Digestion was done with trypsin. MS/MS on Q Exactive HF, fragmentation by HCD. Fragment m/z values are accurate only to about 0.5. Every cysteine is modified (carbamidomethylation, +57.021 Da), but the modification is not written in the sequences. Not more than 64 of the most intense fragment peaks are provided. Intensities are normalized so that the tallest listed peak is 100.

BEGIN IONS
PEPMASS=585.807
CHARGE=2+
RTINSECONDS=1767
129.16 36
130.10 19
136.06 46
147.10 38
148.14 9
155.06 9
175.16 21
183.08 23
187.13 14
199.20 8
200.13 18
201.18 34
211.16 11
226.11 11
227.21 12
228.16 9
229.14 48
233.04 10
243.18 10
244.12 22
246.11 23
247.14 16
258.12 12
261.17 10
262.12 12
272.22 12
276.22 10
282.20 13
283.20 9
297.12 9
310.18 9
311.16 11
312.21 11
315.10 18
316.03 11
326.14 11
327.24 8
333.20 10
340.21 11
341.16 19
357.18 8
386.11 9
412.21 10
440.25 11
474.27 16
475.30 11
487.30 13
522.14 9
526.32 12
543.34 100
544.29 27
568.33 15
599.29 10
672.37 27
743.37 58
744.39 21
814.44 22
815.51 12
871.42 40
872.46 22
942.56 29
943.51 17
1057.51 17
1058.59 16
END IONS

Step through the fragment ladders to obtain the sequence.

A neutral mass of 1169.599 Da follows from the precursor at m/z 585.807 with charge 2+.

The y series goes from the C-terminus, and its starting value is water plus a proton (19.018):
y1 175.16: +156.14 = R
y2 262.12: +86.96 = S
y3 333.20: +71.08 = A
y5 543.34: +210.14 = maybe L/I + P; order not shown
y6 672.37: +129.03 = E
y7 743.37: +71.00 = A
y8 814.44: +71.07 = A
y9 871.42: +56.98 = G
y10 942.56: +71.14 = A
y11 1057.51: +114.95 = D
Step from the final y ion to the whole peptide (MH+): 113.10 = L/I

b fragments, read from the N-terminus, starting with one proton (1.007):
b2 229.14: +228.13 = maybe D + L/I, or E + V, or M + P, or N + N; order not shown
b 357.18: +128.04 = maybe K/Q, or A + G; order not shown

Putting the steps together: LDAGAAE<210.14>ASR. This is not a full sequence. Read L as L or I.

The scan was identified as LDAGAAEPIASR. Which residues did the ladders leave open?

- PI: calculated 210.137, observed 210.14
Total: 1169.604 Da calculated, 1169.599 Da from the precursor.

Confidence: confident
Fragment assignments: 175.16 is y1, 201.18 is a2, 211.16 is b2-H2O, 229.14 is b2, 244.12 is y2-H2O, 262.12 is y2, 272.22 is a3, 282.20 is b3-H2O, 333.20 is y3, 357.18 is b4, 526.32 is y5-NH3, 543.34 is y5, 544.29 is y5 13C, 672.37 is y6, 743.37 is y7, 744.39 is y7 13C, 814.44 is y8, 815.51 is y8 13C, 871.42 is y9, 872.46 is y9 13C, 942.56 is y10, 943.51 is y10 13C, 1057.51 is y11